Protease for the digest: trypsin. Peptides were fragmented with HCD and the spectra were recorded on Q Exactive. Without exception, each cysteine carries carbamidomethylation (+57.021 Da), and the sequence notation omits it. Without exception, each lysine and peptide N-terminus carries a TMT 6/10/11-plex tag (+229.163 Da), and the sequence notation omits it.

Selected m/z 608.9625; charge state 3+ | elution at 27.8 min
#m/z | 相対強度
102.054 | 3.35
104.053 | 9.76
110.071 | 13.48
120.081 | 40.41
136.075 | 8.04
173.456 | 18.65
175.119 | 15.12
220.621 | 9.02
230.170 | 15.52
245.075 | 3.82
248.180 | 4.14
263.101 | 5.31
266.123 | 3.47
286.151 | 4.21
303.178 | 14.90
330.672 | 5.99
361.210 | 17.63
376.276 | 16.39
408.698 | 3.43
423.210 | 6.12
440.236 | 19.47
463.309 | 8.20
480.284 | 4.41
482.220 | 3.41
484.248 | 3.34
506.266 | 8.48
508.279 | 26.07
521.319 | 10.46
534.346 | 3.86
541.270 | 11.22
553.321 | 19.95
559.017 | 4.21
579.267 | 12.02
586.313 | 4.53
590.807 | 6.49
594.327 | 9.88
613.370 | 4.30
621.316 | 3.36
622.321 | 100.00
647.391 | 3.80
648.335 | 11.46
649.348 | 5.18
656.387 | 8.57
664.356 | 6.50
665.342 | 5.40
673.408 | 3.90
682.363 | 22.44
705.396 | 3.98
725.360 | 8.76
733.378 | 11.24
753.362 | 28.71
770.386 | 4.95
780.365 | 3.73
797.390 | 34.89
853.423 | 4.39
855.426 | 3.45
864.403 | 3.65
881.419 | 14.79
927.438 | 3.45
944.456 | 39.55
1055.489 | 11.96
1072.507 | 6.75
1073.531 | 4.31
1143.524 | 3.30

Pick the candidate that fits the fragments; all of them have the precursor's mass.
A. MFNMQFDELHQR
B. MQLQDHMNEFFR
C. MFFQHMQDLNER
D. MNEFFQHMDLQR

A, i.e. MFNMQFDELHQR. b and y ion matches: 15 for A, 2 for B, 3 for C and 4 for D.

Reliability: confident, 99%
Fragment matches:
y1 +R	175.12
y2 +Q	303.18
y3 +H	440.24
y3^2+	220.62
y4 +L	553.32
y5 +E	682.36
y6 +D	797.39
y7 +F	944.46
y8 +Q	1072.51
b1 +M	361.21
b2 +F	508.28
b3 +N	622.32
b4 +M	753.36
b5 +Q	881.42
b7 +FD	1143.52
y2-NH3	286.15
y3-NH3	423.21
y5-H2O	664.36
y5-NH3	665.34
y6-NH3	780.37
y7-NH3	927.44
y8-NH3	1055.49
a2	480.28
a3	594.33
a5	853.42
internal-DE	245.08
internal-FD	263.10
internal-HQ	266.12
imm E	102.05
imm M	104.05
imm H	110.07
imm F	120.08
cleaved tag	230.17